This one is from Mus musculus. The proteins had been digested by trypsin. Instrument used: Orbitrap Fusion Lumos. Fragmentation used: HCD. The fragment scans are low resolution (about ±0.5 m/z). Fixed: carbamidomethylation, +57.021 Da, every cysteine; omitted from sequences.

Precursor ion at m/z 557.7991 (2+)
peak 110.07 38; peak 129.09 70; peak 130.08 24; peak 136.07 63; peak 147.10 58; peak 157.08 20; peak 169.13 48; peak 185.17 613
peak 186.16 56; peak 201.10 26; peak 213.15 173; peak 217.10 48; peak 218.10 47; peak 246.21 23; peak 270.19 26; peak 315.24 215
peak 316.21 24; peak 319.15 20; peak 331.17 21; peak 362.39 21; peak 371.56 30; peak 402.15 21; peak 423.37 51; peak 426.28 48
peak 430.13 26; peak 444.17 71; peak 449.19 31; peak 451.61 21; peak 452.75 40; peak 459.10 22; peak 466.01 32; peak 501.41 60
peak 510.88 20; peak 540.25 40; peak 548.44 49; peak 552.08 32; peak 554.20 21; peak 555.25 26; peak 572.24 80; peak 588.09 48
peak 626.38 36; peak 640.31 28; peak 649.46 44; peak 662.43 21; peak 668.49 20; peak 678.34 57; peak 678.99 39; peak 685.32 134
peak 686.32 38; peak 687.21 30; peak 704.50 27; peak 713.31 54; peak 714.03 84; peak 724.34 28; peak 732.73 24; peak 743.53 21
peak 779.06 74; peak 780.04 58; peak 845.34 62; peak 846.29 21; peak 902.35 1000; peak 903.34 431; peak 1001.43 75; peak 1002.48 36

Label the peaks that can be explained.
[(147.10, "y1"), (218.10, "y2"), (315.24, "y3"), (444.17, "y4"), (572.24, "y5"), (685.32, "y6"), (845.34, "y7"), (902.35, "y8"), (1001.43, "y9"), (213.15, "b2"), (270.19, "b3"), (430.13, "b4"), (129.09, "y1-H2O"), (201.10, "y2-NH3"), (554.20, "y5-H2O"), (555.25, "y5-NH3"), (185.17, "a2"), (402.15, "a4"), (686.32, "y6 13C"), (846.29, "y7 13C"), (903.34, "y8 13C"), (1002.48, "y9 13C")]

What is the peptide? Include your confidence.
IVGCLQEPAK 0.99

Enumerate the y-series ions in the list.
y1, y2, y3, y4, y5, y6, y7, y8 and y9.

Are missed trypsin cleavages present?
No, none.

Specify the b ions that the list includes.
b2, b3 and b4.

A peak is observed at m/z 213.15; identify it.
m/z 213.15 represents b2, namely the first 2 residues (IV), charge 1+.